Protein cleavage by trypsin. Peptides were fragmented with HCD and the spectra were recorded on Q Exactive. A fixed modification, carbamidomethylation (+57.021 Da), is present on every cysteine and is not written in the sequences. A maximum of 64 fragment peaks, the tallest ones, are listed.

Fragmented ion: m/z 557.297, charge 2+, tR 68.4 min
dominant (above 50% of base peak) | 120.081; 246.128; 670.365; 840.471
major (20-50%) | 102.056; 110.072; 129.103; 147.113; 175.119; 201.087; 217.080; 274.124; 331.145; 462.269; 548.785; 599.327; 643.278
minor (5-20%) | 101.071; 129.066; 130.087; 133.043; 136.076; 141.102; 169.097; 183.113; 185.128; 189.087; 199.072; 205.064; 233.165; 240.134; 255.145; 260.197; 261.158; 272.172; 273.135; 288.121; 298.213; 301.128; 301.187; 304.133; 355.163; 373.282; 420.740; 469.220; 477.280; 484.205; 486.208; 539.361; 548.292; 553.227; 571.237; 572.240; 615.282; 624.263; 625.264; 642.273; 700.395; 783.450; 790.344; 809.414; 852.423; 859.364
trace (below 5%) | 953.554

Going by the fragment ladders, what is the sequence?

Since the precursor at m/z 557.297 has charge 2+, its neutral mass is 1112.579 Da.

From a start of water plus a proton (19.018), the y ions read from the C-terminal end:
y1 175.119: +156.101 = R
y ion 462.269: +287.150 = perhaps M + R (order unknown)
y ion 599.327: +137.058 = H
y ion 670.365: +71.038 = A
y ion 783.450: +113.085 = L/I
y ion 840.471: +57.021 = G
y ion 953.554: +113.083 = L/I
MH+ minus the last y ion: 160.03 = C(+57.02)

b ions in order from the N-terminus, measured from a proton (1.007):
b2 274.124: +273.117 = perhaps C(+57.02) + L/I, or S + W (order unknown)
b3 331.145: +57.021 = G

That gives CLGLAH{287.150}R; these steps do not settle the rest. Read L as L or I.

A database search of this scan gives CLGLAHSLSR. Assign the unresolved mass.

SLS weighs 287.148, for the gap of 287.150.
The peptide's calculated mass is 1112.576 Da.

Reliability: almost certain, 99%
Fragment ions:
| m/z | ion |
|---|---|
| 110.072 | imm. H |
| 133.043 | a1 |
| 175.119 | y1 |
| 185.128 | internal LA |
| 246.128 | a2 |
| 274.124 | b2 |
| 331.145 | b3 |
| 420.740 | y8++ |
| 462.269 | y4 |
| 477.280 | y9++ |
| 548.292 | precursor-H2O++ |
| 548.785 | precursor-NH3++ |
| 599.327 | y5 |
| 670.365 | y6 |
| 783.450 | y7 |
| 840.471 | y8 |
| 953.554 | y9 |